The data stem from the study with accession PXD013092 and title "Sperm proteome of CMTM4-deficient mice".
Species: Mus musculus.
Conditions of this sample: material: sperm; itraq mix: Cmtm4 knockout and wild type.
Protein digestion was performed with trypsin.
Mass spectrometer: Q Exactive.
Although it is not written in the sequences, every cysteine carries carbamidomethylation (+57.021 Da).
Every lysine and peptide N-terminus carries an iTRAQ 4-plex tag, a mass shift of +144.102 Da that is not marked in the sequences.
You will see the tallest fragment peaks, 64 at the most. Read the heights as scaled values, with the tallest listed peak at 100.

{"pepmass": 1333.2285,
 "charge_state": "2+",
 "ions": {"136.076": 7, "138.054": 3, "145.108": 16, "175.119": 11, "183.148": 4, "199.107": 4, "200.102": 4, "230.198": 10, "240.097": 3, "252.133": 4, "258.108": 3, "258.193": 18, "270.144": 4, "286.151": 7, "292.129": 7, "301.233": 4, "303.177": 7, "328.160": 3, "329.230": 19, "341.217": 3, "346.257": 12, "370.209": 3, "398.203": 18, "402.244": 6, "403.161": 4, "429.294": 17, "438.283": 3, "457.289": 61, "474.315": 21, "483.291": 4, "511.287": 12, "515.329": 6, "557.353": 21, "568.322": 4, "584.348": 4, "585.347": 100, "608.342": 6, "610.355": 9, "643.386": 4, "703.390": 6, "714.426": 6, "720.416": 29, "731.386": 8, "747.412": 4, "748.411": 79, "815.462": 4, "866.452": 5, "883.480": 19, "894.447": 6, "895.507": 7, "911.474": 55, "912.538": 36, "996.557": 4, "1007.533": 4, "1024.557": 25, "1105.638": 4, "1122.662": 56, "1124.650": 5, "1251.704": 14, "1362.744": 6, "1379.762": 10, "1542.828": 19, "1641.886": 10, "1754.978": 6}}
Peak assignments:
175.119 → y(1)
303.177 → y(2)
402.244 → y(3)
515.329 → y(4)
643.386 → y(5)
714.426 → y(6)
1122.662 → y(10)
1251.704 → y(11)
1379.762 → y(12)
1542.828 → y(13)
1641.886 → y(14)
1754.978 → y(15)
258.193 → b(1)
329.230 → b(2)
457.289 → b(3)
585.347 → b(4)
748.411 → b(5)
911.474 → b(6)
1024.557 → b(7)
286.151 → y(2)-NH3
895.507 → y(8)-NH3
1362.744 → y(12)-NH3
568.322 → b(4)-NH3
731.386 → b(5)-NH3
894.447 → b(6)-NH3
1007.533 → b(7)-NH3
230.198 → a(1)
301.233 → a(2)
429.294 → a(3)
557.353 → a(4)
720.416 → a(5)
883.480 → a(6)
996.557 → a(7)
199.107 → internal-PT
200.102 → internal-AQ
240.097 → internal-QE-H2O
252.133 → internal-PTA-H2O
258.108 → internal-QE
270.144 → internal-PTA
292.129 → internal-QY
328.160 → internal-AQQ
341.217 → internal-QLV
398.203 → internal-PTAQ
511.287 → internal-PTAQL
608.342 → internal-PIPTAQ
610.355 → internal-PTAQLV
136.076 → Imm-Y
145.108 → tag ion
Interpretation: LAQQYYLVYQEPIPTAQLVQR (prob. 0.99)
Calculated mass: 2664.4397 Da
Precursor mass error: +1.0 ppm
Bonds covered: 17 of 20
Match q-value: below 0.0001
Source protein: Proteasome subunit alpha type-2 (Psma2, P49722)
Protein positions: 93-113
Taxon: Mus musculus
Order not fixed by the main ion series: P12-T15